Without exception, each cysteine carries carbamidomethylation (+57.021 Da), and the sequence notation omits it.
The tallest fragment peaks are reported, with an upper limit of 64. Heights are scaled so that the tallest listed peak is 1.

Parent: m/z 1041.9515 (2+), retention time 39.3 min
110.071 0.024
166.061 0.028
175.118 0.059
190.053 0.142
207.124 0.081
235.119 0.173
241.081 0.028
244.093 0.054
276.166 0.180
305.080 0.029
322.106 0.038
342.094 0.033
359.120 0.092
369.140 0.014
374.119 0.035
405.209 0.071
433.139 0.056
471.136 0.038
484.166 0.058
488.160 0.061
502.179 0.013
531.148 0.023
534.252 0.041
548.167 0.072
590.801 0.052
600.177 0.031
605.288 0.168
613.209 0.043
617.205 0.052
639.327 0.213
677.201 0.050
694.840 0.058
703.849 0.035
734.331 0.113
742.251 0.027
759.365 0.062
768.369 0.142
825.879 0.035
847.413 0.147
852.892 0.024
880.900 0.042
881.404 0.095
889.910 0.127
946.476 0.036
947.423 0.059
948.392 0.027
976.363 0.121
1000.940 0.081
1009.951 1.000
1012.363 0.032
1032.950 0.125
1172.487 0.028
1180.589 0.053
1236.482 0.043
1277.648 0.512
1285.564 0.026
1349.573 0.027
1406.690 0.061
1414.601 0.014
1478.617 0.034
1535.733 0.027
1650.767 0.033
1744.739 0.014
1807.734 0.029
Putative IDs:
* [Acetyl]-M[Oxidation]DQDEEPHPVLEAEETR	0.99
Modified residues: acetylation on the N-terminus and oxidation on M1; Formula: C85H131N23O36S; Theoretical neutral mass: 2081.8848 Da; Intensity explained: 92%; Bond coverage: 15 of 16
Annotation:
- 175.118: y1+
- 276.166: y2+
- 405.209: y3+
- 534.252: y4+
- 605.288: y5+
- 734.331: y6+
- 847.413: y7+
- 946.476: y8+
- 1180.589: y10+
- 590.801: y10++
- 1277.648: y11+
- 639.327: y11++
- 1406.690: y12+
- 703.849: y12++
- 1535.733: y13+
- 768.369: y13++
- 1650.767: y14+
- 825.879: y14++
- 889.910: y15++
- 947.423: y16++
- 190.053: b1+
- 305.080: b2+
- 433.139: b3+
- 548.167: b4+
- 677.201: b5+
- 1236.482: b10+
- 1349.573: b11+
- 1478.617: b12+
- 1807.734: b15+
- 694.840: y12-H2O++
- 759.365: y13-H2O++
- 880.900: y15-H2O++
- 881.404: y15-NH3++
- 241.081: b2-CH4SO+
- 369.140: b3-CH4SO+
- 484.166: b4-CH4SO+
- 613.209: b5-CH4SO+
- 742.251: b6-CH4SO+
- 976.363: b8-CH4SO+
- 1172.487: b10-CH4SO+
- 1285.564: b11-CH4SO+
- 1009.951: parent-CH4SO++
- 1032.950: parent-H2O++
- 207.124: PH-CO internal
- 235.119: PH internal
- 244.093: DQ internal
- 359.120: DQD internal
- 374.119: DEE internal
- 488.160: DQDE internal
- 502.179: QDEE internal
- 110.071: H immonium

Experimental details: Source species: Homo sapiens. The fragments were produced by HCD.